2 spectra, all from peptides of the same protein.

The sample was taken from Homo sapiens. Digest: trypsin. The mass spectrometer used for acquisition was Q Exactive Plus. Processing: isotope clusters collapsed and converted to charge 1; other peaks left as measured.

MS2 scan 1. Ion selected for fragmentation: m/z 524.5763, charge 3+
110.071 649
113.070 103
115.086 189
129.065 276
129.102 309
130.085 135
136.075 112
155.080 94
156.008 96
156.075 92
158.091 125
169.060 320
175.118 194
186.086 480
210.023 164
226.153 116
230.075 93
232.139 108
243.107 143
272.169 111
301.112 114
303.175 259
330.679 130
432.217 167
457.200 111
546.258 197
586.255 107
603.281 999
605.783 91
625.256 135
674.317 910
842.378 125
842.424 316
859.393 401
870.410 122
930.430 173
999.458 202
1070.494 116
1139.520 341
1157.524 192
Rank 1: GQGVDNAAGQAGNEAGR (near certain, 99%)
Interpreted peaks:
175.12  y1
232.14  y2
303.18  y3
432.22  y4
546.26  y5
603.28  y6
674.32  y7
859.39  y9
930.43  y10
186.09  b2
243.11  b3
457.20  b5
586.26  y6-NH3
169.06  b2-NH3
625.26  b7-NH3
158.09  a2
129.07  int(AG)
230.08  int(DN)
301.11  int(DNA)

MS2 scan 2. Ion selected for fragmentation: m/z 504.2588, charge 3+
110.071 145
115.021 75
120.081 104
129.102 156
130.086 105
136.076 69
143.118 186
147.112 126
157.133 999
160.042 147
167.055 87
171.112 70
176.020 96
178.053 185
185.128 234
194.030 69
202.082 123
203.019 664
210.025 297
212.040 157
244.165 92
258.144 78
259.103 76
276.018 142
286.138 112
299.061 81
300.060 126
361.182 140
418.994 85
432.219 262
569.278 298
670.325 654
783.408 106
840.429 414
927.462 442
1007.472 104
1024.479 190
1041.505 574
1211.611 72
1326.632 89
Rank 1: ALDGINSGITHAGRE (near certain, 99%)
Interpreted peaks:
361.18  y3
432.22  y4
569.28  y5
670.33  y6
783.41  y7
840.43  y8
927.46  y9
1041.51  y10
1211.61  y12
1326.63  y13
185.13  b2
1024.48  y10-NH3
157.13  a2
143.12  int(GI-CO)
171.11  int(GI)
202.08  int(NS)
258.14  int(SGI)
259.10  int(NSG)
286.14  int(LDG)
110.07  immonium H

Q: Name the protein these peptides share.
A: Suprabasin (SBSN, Q6UWP8).

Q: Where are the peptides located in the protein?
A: ALDGINSGITHAGRE (50-64), GQGVDNAAGQAGNEAGR (153-169).

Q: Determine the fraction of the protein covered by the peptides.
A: Covered residues: 32/590 (5%).